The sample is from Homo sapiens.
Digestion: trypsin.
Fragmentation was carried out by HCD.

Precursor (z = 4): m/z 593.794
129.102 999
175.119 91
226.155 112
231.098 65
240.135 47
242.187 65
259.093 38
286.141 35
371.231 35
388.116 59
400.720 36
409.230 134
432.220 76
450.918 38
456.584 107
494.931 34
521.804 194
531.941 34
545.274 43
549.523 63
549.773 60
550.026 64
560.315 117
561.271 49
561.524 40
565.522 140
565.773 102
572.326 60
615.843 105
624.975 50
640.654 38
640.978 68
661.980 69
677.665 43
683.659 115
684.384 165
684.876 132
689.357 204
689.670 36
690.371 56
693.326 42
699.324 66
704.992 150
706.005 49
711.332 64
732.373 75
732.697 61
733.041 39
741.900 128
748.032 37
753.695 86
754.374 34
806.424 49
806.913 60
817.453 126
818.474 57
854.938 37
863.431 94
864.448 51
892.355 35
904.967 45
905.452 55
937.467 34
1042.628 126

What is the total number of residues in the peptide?
Residues: 19.

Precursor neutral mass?
Evaluating 4 × (m/z − 1.00728) gives 2371.147 Da.

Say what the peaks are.
689.357 y5
521.804 y8^2
565.522 y18^4
409.230 y6^2
817.453 y6
560.315 y4
456.584 y11^3
615.843 y10^2
565.773 y18^4 isotope
863.431 y14^2
175.119 y1
753.695 y18^3
432.220 y3
242.187 b2
572.326 y9^2
400.720 y6-17^2
286.141 int(STP)
371.231 b3
494.931 y12^3

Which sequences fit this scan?
IKEEM(ox)NEDHSTPKKEKQER
Reliability: secure
Other possibilities: none close